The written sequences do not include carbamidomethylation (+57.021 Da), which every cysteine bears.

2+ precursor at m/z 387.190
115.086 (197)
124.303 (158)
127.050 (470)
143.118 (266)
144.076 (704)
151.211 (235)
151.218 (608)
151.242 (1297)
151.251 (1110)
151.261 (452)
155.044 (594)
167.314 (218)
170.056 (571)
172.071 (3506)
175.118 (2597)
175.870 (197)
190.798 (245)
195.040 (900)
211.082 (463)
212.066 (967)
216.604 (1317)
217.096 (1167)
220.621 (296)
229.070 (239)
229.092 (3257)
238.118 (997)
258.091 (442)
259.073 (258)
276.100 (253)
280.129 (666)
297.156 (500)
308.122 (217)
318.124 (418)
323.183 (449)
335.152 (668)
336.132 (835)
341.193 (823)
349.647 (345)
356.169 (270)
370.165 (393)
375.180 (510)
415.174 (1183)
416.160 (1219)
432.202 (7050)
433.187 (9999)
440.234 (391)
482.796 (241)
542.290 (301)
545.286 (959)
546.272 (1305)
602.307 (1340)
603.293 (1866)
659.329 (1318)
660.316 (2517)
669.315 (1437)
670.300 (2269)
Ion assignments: a_2 at 144.076; b_2-NH3 at 155.044; b_2 at 172.071; y_1 at 175.118; b_3-H2O at 211.082; b_3-NH3 at 212.066; b_3 at 229.092; y_2-NH3 at 318.124; y_2 at 335.152; y_3-NH3 at 415.174; y_3 at 432.202; y_4 at 545.286; y_5 at 602.307; y_6 at 659.329
Candidate peptides:
#1 NGGLPCR (confident)
Theoretical neutral mass: 772.3650 Da
Intensity explained: 39%
Cleavages seen: 6 of 6
Neutral mass: 772.365 Da
Residues the ladder does not order: none

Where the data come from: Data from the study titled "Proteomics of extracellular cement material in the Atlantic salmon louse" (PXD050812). The biological material was derived from Lepeophtheirus salmonis. Cement dissected from adult female lice, SDS-PAGE with colloidal Coomassie, 100 kDa band excised, in-gel reduction, alkylation and trypsin digestion; nanoLC C18 Orbitrap Eclipse with FAIMS, DDA. Experimental condition: material: cement (egg string material); time: adult female; extract: SDS-PAGE gel band at 100 kDa. Proteolysis: trypsin. Acquired on Orbitrap Eclipse with HCD.